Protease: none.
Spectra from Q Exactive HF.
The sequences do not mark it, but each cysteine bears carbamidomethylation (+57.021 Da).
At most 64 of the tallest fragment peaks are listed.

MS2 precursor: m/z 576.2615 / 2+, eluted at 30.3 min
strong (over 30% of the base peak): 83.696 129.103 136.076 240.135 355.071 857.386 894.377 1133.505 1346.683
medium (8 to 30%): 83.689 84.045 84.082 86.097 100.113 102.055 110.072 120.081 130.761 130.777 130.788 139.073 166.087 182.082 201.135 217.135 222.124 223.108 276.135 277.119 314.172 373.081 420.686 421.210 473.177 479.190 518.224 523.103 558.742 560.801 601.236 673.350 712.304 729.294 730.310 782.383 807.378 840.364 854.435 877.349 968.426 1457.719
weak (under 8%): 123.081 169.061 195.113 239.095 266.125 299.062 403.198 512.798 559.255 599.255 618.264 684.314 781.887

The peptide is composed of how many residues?
Number of residues: 9.

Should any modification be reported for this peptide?
Nope.

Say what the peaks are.
166.087	y1
559.255	y4
894.377	y7
421.210	b3
730.310	b6
276.135	y2-H2O
277.119	y2-NH3
599.255	y5-NH3
877.349	y7-NH3
240.135	b2-H2O
403.198	b3-H2O
518.224	b4-H2O
712.304	b6-H2O
840.364	b7-H2O
420.686	b7-H2O++
968.426	b8-H2O
102.055	a1
473.177	internal YDGH
84.045	Imm-E-H2O
84.082	Imm-K-NH3
110.072	Imm-H
120.081	Imm-F
136.076	Imm-Y

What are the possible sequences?
  EKYDGHQQF (0.99)

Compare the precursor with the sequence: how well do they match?
The error is +3.6 ppm, given a calculated m/z of 576.2594.

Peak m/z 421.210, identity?
At m/z 421.210 the ion is b3, which denotes the first 3 residues (EKY), charge 1+.